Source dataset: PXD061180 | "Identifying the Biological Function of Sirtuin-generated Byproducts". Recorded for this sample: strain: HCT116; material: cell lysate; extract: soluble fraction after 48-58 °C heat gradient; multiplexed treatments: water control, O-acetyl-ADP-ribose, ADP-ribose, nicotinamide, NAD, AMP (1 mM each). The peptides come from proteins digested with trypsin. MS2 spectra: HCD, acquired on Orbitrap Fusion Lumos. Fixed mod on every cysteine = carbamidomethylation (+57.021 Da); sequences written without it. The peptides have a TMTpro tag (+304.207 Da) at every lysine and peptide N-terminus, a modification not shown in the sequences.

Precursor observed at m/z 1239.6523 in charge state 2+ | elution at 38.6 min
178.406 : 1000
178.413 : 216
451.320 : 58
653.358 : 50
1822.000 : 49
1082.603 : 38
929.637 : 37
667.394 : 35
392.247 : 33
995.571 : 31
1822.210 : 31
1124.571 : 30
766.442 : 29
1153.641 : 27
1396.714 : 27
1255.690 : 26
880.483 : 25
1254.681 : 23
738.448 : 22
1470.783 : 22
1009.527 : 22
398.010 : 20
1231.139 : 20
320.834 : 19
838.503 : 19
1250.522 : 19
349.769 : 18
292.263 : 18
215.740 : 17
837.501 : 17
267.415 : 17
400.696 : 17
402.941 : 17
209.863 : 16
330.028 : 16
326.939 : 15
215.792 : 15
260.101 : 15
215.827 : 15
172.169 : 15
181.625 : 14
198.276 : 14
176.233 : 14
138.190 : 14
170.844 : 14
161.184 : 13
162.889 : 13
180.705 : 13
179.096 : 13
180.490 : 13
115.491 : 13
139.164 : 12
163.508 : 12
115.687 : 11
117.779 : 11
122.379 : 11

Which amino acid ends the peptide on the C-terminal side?
Lysine (K)

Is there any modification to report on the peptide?
The answer is no.

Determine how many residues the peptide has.
Residues: 18.

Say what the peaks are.
392.247 = b1, 451.320 = y1, 653.358 = b3, 667.394 = y3, 738.448 = a4, 766.442 = b4, 837.501 = y5, 880.483 = b5, 995.571 = y7, 1009.527 = b6, 1082.603 = y8, 1153.641 = y9, 1231.139 = precursor-NH3^2+, 1254.681 = y10, 1255.690 = y10 iso1, 1396.714 = b10

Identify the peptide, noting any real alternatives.
SFNINENTTASGTGLSEK
Confidence in the match: 99%